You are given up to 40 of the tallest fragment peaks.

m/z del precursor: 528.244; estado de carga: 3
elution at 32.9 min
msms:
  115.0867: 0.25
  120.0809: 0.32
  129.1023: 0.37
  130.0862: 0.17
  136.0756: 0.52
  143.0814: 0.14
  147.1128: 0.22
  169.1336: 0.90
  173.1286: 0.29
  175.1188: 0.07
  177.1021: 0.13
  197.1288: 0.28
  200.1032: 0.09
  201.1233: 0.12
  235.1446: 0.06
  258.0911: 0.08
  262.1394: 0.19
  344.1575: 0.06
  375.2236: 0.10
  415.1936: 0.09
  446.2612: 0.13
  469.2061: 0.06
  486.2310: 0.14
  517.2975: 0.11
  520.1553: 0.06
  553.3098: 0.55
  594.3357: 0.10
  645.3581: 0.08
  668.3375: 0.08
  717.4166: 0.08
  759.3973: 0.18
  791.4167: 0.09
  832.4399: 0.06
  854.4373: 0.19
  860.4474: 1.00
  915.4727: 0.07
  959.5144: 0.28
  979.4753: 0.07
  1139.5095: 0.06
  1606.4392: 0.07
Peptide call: AAGFPC[Carbamidomethyl]M[Oxidation]DAEELKK
ID confidence: confident
Other possibilities: none
Explained intensity: 24%
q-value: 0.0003
Precursor neutral mass: 1581.710 Da
Order not fixed by the main ion series: F4-P5, A9-K13
What each peak is:
ion	m/z
a2	115.0867
imm(F)	120.0809
y1-H2O	129.1023
y1-NH3	130.0862
b2	143.0814
y1	147.1128
b3	200.1032
y6	717.4166
y7	832.4399
y8-CH4SO	915.4727
y8	979.4753
y9	1139.5095

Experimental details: The sample was prepared from Schistosoma mansoni. Sample conditions: material: esophageal fragment; time: adult, 45 days after mouse infection. The digestion used trypsin.